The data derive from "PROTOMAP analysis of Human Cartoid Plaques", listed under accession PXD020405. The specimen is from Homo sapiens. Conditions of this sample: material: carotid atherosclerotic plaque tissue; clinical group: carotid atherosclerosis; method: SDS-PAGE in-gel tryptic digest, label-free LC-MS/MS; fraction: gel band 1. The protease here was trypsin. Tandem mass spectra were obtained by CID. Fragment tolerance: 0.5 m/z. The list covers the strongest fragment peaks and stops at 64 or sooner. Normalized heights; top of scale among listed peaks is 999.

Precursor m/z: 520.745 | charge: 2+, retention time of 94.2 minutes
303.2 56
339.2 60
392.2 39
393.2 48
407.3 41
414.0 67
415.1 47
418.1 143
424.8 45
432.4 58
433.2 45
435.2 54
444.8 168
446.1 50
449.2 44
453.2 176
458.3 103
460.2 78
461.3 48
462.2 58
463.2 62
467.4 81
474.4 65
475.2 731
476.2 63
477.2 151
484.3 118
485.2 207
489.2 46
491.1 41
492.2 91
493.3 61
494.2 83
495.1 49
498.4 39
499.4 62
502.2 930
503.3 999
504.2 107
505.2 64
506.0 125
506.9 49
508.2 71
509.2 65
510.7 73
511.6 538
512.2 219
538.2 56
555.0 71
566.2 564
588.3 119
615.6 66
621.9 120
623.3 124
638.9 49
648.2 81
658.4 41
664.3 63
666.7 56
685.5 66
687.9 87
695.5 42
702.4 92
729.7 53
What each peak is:
y2 +QR	303.2
y3 +D	418.1
y4 +G	475.2
y5 +I	588.3
y6 +N	702.4
b2 +[+27.9949]-FY	339.2
b3 +N	453.2
b4 +I	566.2
b5 +G	623.3
b3-18	435.2
p-18^2	511.6
y4 13C	476.2
Candidate: [+27.9949]-FYNIGDQR (confidence 0.90)
Monoisotopic mass: 1039.4723 Da
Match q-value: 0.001
Protein match: Target of Nesh-SH3 (ABI3BP, Q7Z7G0)
Protein's organism: Homo sapiens
Residues whose order the peaks leave open: F1-Y2, Q7-R8